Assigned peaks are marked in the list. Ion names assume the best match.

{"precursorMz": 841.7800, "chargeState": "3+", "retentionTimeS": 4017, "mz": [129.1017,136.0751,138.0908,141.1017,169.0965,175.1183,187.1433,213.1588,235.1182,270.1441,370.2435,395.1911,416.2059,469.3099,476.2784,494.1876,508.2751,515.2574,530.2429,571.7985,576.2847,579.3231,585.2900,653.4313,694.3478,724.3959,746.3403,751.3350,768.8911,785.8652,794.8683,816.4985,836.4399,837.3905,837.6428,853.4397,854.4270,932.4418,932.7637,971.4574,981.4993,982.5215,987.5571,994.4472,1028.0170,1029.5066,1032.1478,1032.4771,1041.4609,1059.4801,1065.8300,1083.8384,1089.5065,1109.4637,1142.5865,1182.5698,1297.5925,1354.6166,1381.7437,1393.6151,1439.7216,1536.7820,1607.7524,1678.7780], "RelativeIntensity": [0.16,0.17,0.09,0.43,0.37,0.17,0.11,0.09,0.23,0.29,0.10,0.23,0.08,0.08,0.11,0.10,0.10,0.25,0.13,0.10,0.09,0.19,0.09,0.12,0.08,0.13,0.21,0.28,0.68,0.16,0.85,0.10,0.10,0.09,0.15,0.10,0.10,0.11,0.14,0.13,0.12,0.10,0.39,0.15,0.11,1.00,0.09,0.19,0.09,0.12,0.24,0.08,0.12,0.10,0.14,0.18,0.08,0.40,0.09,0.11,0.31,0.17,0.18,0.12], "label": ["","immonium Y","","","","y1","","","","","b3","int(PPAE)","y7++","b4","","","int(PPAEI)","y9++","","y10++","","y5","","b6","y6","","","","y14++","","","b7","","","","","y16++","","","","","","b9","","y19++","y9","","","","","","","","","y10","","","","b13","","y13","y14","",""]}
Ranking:
- KQIVLAYGNPPAEIPTHDFGSLR 99%
Share of listed intensity explained: 40% | Bonds covered: 12 of 22 | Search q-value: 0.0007 | Species: Nitrososphaera viennensis

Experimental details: The sample originates from Nitrososphaera viennensis EN76. Experimental condition: strain: EN76; material: membrane protein complex (ammonia monooxygenase band); treatment: DSSO cross-linking; medium: freshwater medium with ammonium chloride and pyruvate, continuous culture; extract: DDM membrane extract, BN-PAGE band 7. Protein cleavage by trypsin. Fragmentation was carried out by HCD, with Q Exactive HF as the instrument.